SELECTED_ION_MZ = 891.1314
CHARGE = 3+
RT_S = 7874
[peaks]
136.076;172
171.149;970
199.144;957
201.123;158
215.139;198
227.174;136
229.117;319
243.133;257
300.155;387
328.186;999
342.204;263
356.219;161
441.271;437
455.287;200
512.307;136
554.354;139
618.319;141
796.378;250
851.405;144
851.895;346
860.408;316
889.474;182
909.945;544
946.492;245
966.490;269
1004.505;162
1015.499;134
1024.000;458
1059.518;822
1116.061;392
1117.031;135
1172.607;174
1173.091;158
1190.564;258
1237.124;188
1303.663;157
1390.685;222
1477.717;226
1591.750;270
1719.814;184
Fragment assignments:
mz,ion
889.474,y7
1004.505,y8
1190.564,y9
1390.685,y11
1477.717,y12
1591.750,y13
796.378,y13^2
1719.814,y14
860.408,y14^2
909.945,y15^2
966.490,y16^2
1024.000,y17^2
1059.518,y18^2
1116.061,y19^2
1172.607,y20^2
1237.124,y21^2
199.144,b2
328.186,b3
441.271,b4
554.354,b5
851.405,y14-18^2
851.895,y14-17^2
171.149,a2
201.123,SL internal
215.139,EL-28 internal
227.174,LL internal
229.117,VE internal
243.133,EL internal
300.155,LE[+57.0215] internal
342.204,VEL internal
356.219,ELL internal
455.287,VELL internal
Match: VVELLADIVQNSSLE[+57.0215]DSQIEKER - 0.30 / VVELLADIVQNSSLEDSQIEK[+57.0215]ER - 0.15 / VVELLADIVQNSSLEDSQIE[+57.0215]KER - 0.15 / VVELLADIVQNSSLEDSQIEKE[+57.0215]R - 0.10 / something else - 0.30
Precursor neutral mass: 2670.372 Da

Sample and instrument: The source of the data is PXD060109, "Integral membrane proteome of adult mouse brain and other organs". In terms of species, the sample is from Mus musculus. The digesting enzyme was trypsin.